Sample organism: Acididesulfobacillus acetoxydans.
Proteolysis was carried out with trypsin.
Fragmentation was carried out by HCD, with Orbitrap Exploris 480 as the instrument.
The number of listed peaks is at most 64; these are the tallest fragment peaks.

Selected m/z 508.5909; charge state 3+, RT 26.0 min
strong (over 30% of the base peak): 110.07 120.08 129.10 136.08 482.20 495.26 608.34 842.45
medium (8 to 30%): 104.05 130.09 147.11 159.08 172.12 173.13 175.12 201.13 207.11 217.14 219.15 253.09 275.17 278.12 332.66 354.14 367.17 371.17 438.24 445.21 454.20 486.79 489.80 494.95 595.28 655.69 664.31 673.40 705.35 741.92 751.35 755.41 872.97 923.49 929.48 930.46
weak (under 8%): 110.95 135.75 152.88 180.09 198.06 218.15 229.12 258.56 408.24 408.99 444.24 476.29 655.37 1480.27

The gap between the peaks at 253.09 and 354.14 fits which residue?
With a residue mass of 101.05, threonine (T) matches the gap of 101.05.

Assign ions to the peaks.
Imm-H	110.07
Imm-F	120.08
y1-18	129.10
y1-17	130.09
Imm-Y	136.08
y1	147.11
y2-17	201.13
y2	218.15
b2	253.09
y3	275.17
int(GYG)	278.12
b6-18^2	332.66
b3	354.14
y4	438.24
a4	454.20
b4	482.20
y5	495.26
b5	595.28
y6	608.34
b6-18	664.31
b7-18	751.35
y7	755.41
y8	842.45
y9	929.48

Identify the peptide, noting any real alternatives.
HDTQLSSFLGYGAK
Estimated confidence: 99%

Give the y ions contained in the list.
y1, y2, y3, y4, y5, y6, y7, y8 and y9.

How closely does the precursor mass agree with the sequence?
m/z calculated: 508.5878. Resulting error: +6.1 ppm.

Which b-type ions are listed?
b2, b3, b4 and b5.

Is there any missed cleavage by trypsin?
It has none.